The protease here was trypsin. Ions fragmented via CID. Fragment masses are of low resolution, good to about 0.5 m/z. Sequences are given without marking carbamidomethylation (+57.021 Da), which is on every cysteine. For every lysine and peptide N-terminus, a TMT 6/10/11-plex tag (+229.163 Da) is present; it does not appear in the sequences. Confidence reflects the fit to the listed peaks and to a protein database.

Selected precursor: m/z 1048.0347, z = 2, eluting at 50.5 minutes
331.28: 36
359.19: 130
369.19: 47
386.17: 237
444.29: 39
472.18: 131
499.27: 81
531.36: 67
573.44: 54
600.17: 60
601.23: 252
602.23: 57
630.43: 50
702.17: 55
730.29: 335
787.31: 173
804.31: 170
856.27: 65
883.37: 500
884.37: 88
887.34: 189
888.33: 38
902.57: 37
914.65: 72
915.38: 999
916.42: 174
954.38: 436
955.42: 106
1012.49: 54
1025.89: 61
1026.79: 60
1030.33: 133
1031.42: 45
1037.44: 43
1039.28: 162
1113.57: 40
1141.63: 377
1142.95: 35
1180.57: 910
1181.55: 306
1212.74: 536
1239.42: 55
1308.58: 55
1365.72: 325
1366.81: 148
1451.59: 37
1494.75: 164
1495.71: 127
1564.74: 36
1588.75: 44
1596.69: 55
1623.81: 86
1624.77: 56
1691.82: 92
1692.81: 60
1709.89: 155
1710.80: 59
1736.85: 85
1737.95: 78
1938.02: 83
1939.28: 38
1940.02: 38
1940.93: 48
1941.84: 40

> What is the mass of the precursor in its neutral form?
2094.055 Da, calculated as (m/z − 1.00728) × 2.

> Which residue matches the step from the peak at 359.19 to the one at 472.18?
That is a gap of 112.99, so it matches leucine or isoleucine (L/I) (residue mass 113.08).

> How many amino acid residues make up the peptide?
A total of 17 residues.

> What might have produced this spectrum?
EIEEGQPEAPWTLPGGR (0.99)

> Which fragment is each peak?
y4 (386.17), y5 (499.27), y6 (600.17), y8 (883.37), y9 (954.38), y11 (1180.57), y12 (1308.58), y13 (1365.72), y14 (1494.75), y15 (1623.81), y16 (1736.85), b1 (359.19), b2 (472.18), b3 (601.23), b4 (730.29), b5 (787.31), b6 (915.38), b7 (1012.49), b8 (1141.63), b9 (1212.74), b12 (1596.69), b13 (1709.89), y4-NH3 (369.19), b13-H2O (1691.82), a1 (331.28), a2 (444.29), a3 (573.44), a4 (702.17), a6 (887.34), a8 (1113.57), precursor-H2O 2+ (1039.28), b3 isotope (602.23), y8 isotope (884.37), b6 isotope (916.42), y9 isotope (955.42), y11 isotope (1181.55), y13 isotope (1366.81), y15 isotope (1624.77), b13 isotope (1710.80), y16 isotope (1737.95)

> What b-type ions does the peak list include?
b1, b2, b3, b4, b5, b6, b7, b8, b9, b12 and b13.

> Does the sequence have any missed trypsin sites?
No missed cleavages.

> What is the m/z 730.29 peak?
Peak m/z 730.29 -> b4: the first 4 residues (EIEE), charge 1+.

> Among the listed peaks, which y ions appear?
y4, y5, y6, y8, y9, y11, y12, y13, y14, y15 and y16.